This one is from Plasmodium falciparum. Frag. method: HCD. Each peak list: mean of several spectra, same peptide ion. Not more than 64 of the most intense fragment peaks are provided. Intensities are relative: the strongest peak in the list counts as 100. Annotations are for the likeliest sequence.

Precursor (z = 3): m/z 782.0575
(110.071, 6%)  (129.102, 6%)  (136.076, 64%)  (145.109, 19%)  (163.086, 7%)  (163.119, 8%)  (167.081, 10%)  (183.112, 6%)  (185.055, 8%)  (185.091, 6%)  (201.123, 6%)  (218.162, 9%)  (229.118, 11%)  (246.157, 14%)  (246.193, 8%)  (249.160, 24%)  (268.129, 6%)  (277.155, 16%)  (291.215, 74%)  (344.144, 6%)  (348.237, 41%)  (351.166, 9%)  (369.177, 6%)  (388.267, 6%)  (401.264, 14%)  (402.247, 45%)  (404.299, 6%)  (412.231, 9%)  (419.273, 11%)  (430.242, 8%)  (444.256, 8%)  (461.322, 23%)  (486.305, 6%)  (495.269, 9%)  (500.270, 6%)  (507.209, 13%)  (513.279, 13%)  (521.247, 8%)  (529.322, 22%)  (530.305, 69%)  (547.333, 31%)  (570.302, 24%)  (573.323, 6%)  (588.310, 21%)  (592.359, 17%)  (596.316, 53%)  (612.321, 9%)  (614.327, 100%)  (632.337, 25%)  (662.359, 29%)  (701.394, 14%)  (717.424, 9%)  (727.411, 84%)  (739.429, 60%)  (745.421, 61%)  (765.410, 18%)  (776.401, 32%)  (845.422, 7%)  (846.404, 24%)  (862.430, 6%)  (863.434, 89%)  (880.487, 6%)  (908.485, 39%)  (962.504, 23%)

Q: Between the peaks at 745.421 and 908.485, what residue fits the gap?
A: The gap amounts to 163.064; the matching residue is tyrosine (Y) at residue mass 163.063.

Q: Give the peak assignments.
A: 136.076 [Imm-Y], 145.109 [cleaved tag], 167.081 [int. PS-18], 185.091 [int. PS], 201.123 [int. LD-28], 218.162 [a1], 229.118 [int. LD], 246.157 [b1], 249.160 [int. IY-28], 277.155 [int. IY], 291.215 [y1], 344.144 [int. LDD], 401.264 [y2-18], 402.247 [a3], 412.231 [b3-18], 419.273 [y2], 430.242 [b3], 500.270 [int. PSTTI], 507.209 [int. YLDD], 513.279 [b4-18], 529.322 [y3-18], 530.305 [y3-17], 547.333 [y3], 614.327 [b5-18], 632.337 [b5], 662.359 [y4], 717.424 [a6], 727.411 [b6-18], 745.421 [b6], 776.401 [y5], 845.422 [y6-18], 846.404 [y6-17], 863.434 [y6], 880.487 [a7], 908.485 [b7], 962.504 [y7]

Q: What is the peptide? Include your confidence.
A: (itraq4)-TPSTTIYLDDMVSNDQQK(itraq4), probability 99%

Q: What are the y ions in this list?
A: y1, y2, y3, y4, y5, y6 and y7.

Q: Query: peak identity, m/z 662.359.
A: m/z 662.359 is y4: the last 4 residues (DQQK), charge 1+.